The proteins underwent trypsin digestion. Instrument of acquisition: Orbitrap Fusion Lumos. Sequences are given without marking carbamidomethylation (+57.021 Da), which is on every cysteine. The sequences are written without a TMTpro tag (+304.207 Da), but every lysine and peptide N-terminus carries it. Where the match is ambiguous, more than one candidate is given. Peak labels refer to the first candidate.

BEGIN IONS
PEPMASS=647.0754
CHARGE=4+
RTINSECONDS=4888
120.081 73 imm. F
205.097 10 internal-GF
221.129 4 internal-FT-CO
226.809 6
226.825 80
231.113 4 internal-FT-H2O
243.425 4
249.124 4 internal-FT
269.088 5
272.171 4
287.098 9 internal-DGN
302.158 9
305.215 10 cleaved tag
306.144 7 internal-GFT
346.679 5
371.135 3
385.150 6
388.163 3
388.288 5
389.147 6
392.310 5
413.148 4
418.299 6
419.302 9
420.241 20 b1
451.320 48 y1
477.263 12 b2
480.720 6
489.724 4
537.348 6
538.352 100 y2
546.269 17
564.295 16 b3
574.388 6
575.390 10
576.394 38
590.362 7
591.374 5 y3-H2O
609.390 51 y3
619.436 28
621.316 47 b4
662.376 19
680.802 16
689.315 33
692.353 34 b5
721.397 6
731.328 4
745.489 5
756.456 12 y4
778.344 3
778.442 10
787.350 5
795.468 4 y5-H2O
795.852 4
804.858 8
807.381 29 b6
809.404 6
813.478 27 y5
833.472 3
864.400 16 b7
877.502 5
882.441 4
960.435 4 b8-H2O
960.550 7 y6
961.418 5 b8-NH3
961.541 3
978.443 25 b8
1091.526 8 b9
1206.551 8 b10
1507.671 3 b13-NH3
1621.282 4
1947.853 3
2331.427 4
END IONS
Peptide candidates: {"N(+0.98)GSGADGNLDNGFTFGFASK": "very strong"}
Molecular formula: C101[13C]14H171N25[15N]4O38
Precursor mass error: +1.3 ppm
Share of listed intensity explained: 58%
Cleavages seen: 16 of 19
Organism: Bdellovibrio bacteriovorus